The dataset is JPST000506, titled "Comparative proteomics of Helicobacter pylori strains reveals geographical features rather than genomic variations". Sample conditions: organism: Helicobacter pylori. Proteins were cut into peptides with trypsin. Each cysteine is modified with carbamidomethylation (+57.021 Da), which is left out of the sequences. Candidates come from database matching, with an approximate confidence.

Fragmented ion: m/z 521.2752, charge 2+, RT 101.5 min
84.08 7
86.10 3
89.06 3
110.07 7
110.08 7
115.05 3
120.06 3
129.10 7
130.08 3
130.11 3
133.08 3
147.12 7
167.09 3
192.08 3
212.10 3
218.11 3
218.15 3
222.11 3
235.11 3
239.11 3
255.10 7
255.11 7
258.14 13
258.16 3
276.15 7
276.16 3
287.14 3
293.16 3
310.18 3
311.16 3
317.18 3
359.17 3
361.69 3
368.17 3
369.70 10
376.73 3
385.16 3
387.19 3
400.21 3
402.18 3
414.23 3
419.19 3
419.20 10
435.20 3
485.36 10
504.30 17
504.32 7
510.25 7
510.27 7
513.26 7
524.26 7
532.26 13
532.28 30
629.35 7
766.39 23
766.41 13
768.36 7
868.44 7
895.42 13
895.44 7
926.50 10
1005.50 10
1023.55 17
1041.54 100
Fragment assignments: 147.12 (y1) | 276.15 (y2) | 510.27 (y4) | 926.50 (y7) | 419.20 (b3) | 532.28 (b4) | 629.35 (b5) | 766.41 (b6) | 895.44 (b7) | 258.14 (y2-18) | 255.11 (b2-17) | 402.18 (b3-17) | 504.30 (a4) | 1041.54 (parent) | 84.08 (K-17 immonium) | 86.10 (L/I immonium) | 110.07 (H immonium)
Best match: DRFLPHEK
P(correct): 0.99
PTMs: none; Chemical formula: C47H72N14O13; Precursor error: -4.3 ppm; Bond coverage: 6 of 7; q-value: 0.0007